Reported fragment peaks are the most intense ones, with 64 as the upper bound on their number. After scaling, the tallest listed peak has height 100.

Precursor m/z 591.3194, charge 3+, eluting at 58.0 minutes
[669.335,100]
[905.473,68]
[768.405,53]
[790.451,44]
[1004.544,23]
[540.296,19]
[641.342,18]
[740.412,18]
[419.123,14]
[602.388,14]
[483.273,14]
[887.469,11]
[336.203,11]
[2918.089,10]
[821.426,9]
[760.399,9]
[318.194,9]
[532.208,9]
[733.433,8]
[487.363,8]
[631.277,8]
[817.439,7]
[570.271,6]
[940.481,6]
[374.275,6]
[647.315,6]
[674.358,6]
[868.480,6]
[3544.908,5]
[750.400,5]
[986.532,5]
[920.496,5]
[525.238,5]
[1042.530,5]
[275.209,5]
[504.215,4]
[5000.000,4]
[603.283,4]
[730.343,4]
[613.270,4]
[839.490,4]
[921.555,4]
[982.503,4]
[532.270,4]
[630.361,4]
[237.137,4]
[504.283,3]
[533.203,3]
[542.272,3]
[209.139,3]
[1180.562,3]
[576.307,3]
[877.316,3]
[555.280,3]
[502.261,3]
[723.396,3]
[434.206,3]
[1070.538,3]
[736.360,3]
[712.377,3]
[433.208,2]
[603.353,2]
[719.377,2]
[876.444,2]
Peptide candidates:
1) HVVFGEVVDGMDIVKK | about even
2) HVVFGEVVDGMDLVKK | about even
These differ only by I and L, which have the same mass.
Explained peaks for the leading candidate:
[669.335,100] <b6>
[905.473,68] <y8>
[768.405,53] <b7>
[790.451,44] <y7>
[1004.544,23] <y9>
[540.296,19] <b5>
[641.342,18] <a6>
[740.412,18] <a7>
[419.123,14] <internal-DGMD>
[602.388,14] <y5>
[483.273,14] <b4>
[887.469,11] <y8-H2O>
[336.203,11] <b3>
[2918.089,10] <none>
[821.426,9] <none>
[760.399,9] <none>
[318.194,9] <b3-H2O>
[532.208,9] <none>
[733.433,8] <y6>
[487.363,8] <y4>
[631.277,8] <none>
[817.439,7] <none>
[570.271,6] <none>
[940.481,6] <none>
[374.275,6] <y3>
[647.315,6] <none>
[674.358,6] <none>
[868.480,6] <none>
[3544.908,5] <none>
[750.400,5] <b7-H2O>
[986.532,5] <y9-H2O>
[920.496,5] <none>
[525.238,5] <none>
[1042.530,5] <none>
[275.209,5] <y2>
[504.215,4] <none>
[5000.000,4] <none>
[603.283,4] <none>
[730.343,4] <none>
[613.270,4] <none>
[839.490,4] <none>
[921.555,4] <none>
[982.503,4] <b9>
[532.270,4] <none>
[630.361,4] <none>
[237.137,4] <b2>
[504.283,3] <none>
[533.203,3] <none>
[542.272,3] <none>
[209.139,3] <a2>
[1180.562,3] <none>
[576.307,3] <none>
[877.316,3] <none>
[555.280,3] <none>
[502.261,3] <none>
[723.396,3] <none>
[434.206,3] <none>
[1070.538,3] <none>
[736.360,3] <none>
[712.377,3] <none>
[433.208,2] <internal-VFGE>
[603.353,2] <none>
[719.377,2] <none>
[876.444,2] <none>

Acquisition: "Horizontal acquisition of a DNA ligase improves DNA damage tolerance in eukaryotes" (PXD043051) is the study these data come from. The sample comes from Adineta vaga. Recorded for this sample: material: whole animal soluble protein extract. Digestion protease: trypsin. MS/MS acquired on timsTOF Pro.